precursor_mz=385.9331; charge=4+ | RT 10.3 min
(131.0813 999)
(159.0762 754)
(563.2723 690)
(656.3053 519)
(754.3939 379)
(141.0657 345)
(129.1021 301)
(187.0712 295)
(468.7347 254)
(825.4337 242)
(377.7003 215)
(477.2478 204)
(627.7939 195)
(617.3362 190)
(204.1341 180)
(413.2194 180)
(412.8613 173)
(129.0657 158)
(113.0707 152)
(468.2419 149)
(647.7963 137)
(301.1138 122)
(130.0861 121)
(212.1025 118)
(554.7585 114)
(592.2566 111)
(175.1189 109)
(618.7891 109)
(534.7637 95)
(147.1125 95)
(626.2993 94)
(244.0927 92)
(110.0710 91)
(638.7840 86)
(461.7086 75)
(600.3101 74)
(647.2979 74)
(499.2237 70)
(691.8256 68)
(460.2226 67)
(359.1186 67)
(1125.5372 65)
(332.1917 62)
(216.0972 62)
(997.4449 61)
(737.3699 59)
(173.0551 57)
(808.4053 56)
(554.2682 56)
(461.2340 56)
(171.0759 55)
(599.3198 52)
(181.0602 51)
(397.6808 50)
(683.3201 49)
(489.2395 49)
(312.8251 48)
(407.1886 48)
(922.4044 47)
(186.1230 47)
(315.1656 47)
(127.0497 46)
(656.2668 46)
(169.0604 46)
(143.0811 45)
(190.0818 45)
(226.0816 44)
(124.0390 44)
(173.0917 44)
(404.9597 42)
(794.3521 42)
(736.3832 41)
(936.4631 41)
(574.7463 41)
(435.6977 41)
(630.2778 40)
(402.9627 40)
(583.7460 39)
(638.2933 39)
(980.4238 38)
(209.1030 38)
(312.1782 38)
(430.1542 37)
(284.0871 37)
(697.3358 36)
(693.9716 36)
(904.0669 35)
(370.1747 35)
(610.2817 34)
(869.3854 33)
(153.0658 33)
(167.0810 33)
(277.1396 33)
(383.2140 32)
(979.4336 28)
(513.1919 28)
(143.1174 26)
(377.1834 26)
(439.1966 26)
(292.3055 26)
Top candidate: ASAGEGDQAHREQGK 99%
PTMs: none
Molecular formula: C60H97N23O25
Monoisotopic mass: 1539.7026 Da
Mass error: +0.5 ppm
Matched intensity: 76%
Cleavages seen: 13 of 14
Protein match: Synemin (SYNM, O15061)
Position in protein: 1507-1521
Precursor neutral mass: 1539.703 Da
Ions assigned:
- 110.0710: Imm-H
- 129.0657: int(AG)
- 129.1021: y1-18
- 130.0861: y1-17
- 131.0813: a2
- 141.0657: b2-18
- 147.1125: y1
- 159.0762: b2
- 169.0604: int(GE-18)
- 173.0551: int(GD)
- 186.1230: y2-18
- 187.0712: int(GE)
- 204.1341: y2
- 209.1030: int(AH)
- 212.1025: b3-18
- 216.0972: int(SAG)
- 244.0927: int(DQ)
- 301.1138: int(GDQ)
- 315.1656: y3-17
- 332.1917: y3
- 359.1186: int(GEGD)
- 377.7003: y6^2
- 413.2194: y7^2
- 430.1542: int(EGDQ)
- 461.2340: y4
- 468.2419: y8-18^2
- 468.7347: y8-17^2
- 477.2478: y8^2
- 534.7637: y9^2
- 554.2682: y10-18^2
- 554.7585: y10-17^2
- 563.2723: y10^2
- 599.3198: y5-18
- 600.3101: y5-17
- 617.3362: y5
- 618.7891: y11-18^2
- 627.7939: y11^2
- 647.2979: y12-18^2
- 647.7963: y12-17^2
- 656.3053: y12^2
- 691.8256: y13^2
- 736.3832: y6-18
- 737.3699: y6-17
- 754.3939: y6
- 808.4053: y7-17
- 825.4337: y7
- 936.4631: y8-17
- 1125.5372: y10

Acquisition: In terms of species, the sample is from Homo sapiens. Experimental condition: clinical group: histologically normal; time: adult; material: urinary bladder; extract: SDS-PAGE gel protein fractionation; method: gel fractionation, LTQ Orbitrap Elite; fraction: 11. Peptides were produced with trypsin as the protease. Fragmentation by HCD.